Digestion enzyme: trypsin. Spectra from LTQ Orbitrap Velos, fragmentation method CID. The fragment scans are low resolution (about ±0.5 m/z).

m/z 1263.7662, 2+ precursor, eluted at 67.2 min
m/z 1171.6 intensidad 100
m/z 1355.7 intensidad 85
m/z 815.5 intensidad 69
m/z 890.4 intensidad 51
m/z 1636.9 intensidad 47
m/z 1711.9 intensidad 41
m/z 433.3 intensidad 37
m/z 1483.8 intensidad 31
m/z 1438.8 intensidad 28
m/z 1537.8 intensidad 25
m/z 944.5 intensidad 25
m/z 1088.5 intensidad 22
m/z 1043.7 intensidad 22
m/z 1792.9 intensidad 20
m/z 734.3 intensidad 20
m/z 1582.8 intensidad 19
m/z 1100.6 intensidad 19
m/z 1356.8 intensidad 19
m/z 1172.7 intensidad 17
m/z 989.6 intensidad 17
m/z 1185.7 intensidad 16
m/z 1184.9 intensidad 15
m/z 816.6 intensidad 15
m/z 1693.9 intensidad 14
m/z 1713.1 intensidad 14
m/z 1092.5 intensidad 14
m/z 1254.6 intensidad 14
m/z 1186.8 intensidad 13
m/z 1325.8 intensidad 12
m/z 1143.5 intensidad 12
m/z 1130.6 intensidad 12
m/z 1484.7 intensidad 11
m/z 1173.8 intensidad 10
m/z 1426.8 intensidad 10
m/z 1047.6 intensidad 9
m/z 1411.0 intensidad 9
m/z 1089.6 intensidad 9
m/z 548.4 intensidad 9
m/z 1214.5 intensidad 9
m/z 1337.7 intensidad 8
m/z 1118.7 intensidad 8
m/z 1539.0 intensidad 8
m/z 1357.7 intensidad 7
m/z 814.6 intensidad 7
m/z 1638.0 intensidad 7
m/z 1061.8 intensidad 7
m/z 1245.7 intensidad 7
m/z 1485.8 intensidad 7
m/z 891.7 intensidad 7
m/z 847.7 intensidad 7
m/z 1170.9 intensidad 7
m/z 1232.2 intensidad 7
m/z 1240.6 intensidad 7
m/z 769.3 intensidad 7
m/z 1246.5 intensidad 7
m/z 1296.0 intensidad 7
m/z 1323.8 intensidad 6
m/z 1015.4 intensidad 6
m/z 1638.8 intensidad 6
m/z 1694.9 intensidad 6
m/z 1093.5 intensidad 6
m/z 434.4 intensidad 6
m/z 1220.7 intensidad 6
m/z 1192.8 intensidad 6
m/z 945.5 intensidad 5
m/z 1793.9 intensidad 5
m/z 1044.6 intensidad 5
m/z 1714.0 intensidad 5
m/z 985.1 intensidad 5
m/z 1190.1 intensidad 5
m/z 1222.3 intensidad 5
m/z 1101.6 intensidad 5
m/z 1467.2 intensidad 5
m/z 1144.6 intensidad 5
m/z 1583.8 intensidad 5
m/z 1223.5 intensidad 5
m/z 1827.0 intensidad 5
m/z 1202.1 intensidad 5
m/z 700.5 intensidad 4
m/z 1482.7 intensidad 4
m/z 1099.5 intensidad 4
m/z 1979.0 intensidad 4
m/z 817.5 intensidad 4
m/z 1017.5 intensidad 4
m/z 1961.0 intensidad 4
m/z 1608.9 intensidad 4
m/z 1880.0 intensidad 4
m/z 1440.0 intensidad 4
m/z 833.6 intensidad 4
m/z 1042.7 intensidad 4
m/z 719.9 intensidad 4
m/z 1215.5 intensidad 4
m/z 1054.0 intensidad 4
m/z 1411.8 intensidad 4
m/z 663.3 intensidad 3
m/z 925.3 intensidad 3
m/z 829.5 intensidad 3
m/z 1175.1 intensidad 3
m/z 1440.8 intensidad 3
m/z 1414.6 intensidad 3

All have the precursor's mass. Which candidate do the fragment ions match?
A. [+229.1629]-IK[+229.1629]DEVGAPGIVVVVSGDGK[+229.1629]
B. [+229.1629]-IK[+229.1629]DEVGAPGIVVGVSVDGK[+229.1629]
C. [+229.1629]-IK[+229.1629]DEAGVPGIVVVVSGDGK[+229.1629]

Choice B, [+229.1629]-IK[+229.1629]DEVGAPGIVVGVSVDGK[+229.1629].

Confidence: 99%
Fragment matches: 433.3 is y(2), 548.4 is y(3), 734.3 is y(5), 890.4 is y(7), 989.6 is y(8), 1088.5 is y(9), 1355.7 is y(12), 1426.8 is y(13), 1483.8 is y(14), 1582.8 is y(15), 1711.9 is y(16), 1827.0 is y(17), 1092.5 is y(18)²⁺, 700.5 is b(2), 815.5 is b(3), 944.5 is b(4), 1043.7 is b(5), 1100.6 is b(6), 1171.6 is b(7), 1325.8 is b(9), 1438.8 is b(10), 1537.8 is b(11), 1636.9 is b(12), 1693.9 is b(13), 1792.9 is b(14), 1880.0 is b(15), 1979.0 is b(16), 1047.6 is b(17)²⁺, 1337.7 is y(12)-H2O, 1961.0 is b(16)-H2O, 1608.9 is a(12), 1254.6 is p-H2O²⁺, 434.4 is y(2)+i, 816.6 is b(3)+i, 945.5 is b(4)+i, 1044.6 is b(5)+i, 1089.6 is y(9)+i, 1101.6 is b(6)+i, 1172.7 is b(7)+i, 1356.8 is y(12)+i, 1440.0 is b(10)+i, 1484.7 is y(14)+i, 1583.8 is y(15)+i, 1638.0 is b(12)+i, 1713.1 is y(16)+i, 1793.9 is b(14)+i